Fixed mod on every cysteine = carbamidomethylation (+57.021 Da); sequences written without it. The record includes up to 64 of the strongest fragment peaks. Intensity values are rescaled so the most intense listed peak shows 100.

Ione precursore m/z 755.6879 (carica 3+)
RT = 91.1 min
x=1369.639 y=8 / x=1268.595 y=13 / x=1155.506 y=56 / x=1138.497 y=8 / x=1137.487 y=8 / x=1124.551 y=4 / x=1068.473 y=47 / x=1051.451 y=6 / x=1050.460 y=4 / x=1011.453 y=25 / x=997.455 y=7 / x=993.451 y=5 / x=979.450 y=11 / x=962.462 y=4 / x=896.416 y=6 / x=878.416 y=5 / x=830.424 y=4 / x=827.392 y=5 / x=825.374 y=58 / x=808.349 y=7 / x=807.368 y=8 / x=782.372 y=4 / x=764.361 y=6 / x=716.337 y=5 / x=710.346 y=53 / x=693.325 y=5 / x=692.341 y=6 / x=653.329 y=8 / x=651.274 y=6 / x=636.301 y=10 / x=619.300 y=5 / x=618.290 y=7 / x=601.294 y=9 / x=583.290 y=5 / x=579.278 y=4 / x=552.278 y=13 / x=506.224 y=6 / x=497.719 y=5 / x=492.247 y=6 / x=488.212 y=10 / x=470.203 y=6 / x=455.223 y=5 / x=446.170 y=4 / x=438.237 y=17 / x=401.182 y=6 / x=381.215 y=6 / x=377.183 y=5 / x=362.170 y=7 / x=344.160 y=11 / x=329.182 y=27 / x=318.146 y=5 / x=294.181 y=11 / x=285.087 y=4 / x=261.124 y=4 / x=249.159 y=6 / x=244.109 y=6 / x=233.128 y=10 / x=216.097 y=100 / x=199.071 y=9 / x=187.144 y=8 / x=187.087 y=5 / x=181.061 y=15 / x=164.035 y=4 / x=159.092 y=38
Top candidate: SQIYSGPYTLSGWN[+0.9840]GTNGSFK - confident
Modifications: deamidation on N14; Elemental formula: C102H145N25O34; Precursor error: +1.5 ppm; Cleavages seen: 17 of 20; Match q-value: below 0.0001; From protein: Peptide ABC transporter substrate-binding protein (IGS65_006550, A0AAX1K1D8); Protein positions: 211-231; Species: Streptococcus mutans; Order not shown by the fragments: S1-Q2, P7-Y8, F20-K21
Marked peaks: b2 = 216.097; y8 = 825.374; y11 = 1155.506; y7 = 710.346; y10 = 1068.473; W immonium = 159.092; b3 = 329.182; y9 = 1011.453; y4 = 438.237; y5 = 552.278; y12 = 1268.595; y2 = 294.181; internal-PYT-H2O = 344.160; b9-H2O = 979.450; internal-PY-CO = 233.128; b6 = 636.301; b2-NH3 = 199.071; y13 = 1369.639; y8-H2O = 807.368; y11-H2O+i = 1138.497; y11-H2O = 1137.487; y6 = 653.329; b6-H2O = 618.290; b9 = 997.455; y8-NH3 = 808.349; internal-PYT = 362.170; y3 = 381.215; internal-GW = 244.109; y7-H2O = 692.341; b8 = 896.416; b4 = 492.247; y10-NH3 = 1051.451; y7-NH3 = 693.325; internal-GPY = 318.146; y9-NH3(2+) = 497.719; y9-H2O = 993.451; internal-SGWN[+0.9840] = 446.170; y10-H2O = 1050.460; internal-PY = 261.124; b5 = 579.278

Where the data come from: The biological source of the sample is Streptococcus mutans serotype C. Conditions of this sample: material: cytoplasmic membrane; medium: Terleckyj defined medium; genotype: srtA deletion. Digestion: trypsin. Acquired on Q Exactive HF.